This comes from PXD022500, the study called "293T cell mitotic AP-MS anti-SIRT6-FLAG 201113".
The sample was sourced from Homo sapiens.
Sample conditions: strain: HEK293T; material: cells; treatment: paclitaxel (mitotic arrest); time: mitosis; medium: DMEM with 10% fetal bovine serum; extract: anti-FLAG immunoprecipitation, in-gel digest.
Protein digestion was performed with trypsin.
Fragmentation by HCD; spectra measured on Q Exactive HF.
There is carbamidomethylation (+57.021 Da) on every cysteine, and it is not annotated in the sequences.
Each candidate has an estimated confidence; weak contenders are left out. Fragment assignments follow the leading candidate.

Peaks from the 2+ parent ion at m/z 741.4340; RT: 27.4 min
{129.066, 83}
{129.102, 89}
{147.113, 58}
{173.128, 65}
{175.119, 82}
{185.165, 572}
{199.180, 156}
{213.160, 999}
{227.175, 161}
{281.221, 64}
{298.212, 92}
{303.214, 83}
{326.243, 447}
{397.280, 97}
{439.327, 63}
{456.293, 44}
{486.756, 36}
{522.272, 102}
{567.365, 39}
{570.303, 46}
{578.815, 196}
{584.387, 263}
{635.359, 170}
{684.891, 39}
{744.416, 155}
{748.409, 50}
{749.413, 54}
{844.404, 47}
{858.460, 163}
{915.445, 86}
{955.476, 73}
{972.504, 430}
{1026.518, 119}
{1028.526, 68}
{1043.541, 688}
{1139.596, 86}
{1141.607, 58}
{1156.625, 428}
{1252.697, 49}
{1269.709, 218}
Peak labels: 147.113 [y1 +K], 303.214 [y2 +R], 584.387 [y5 +PAL], 744.416 [y6 +C], 858.460 [y7 +N], 972.504 [y8 +N], 486.756 [y8^2+], 1043.541 [y9 +A], 522.272 [y9^2+], 1156.625 [y10 +L], 578.815 [y10^2+], 1269.709 [y11 +I], 635.359 [y11^2+], 684.891 [y12^2+ +V], 213.160 [b2 +LV], 326.243 [b3 +I], 439.327 [b4 +L], 129.102 [y1-H2O], 567.365 [y5-NH3], 955.476 [y8-NH3], 1026.518 [y9-NH3], 1139.596 [y10-NH3], 570.303 [y10-NH3^2+], 185.165 [a2], 199.180 [int(IL-CO)], 227.175 [int(IL)], 298.212 [int(ILA)], 397.280 [int(VILA)]
Suggested sequence: LVILANNCPALRK
ID confidence: firm, 99%
Close rivals: -
Modifications: only the fixed ones; Precursor mass error: -0.9 ppm; Share of listed intensity explained: 89%; Taxon: Homo sapiens; Order not shown by the fragments: P9-L11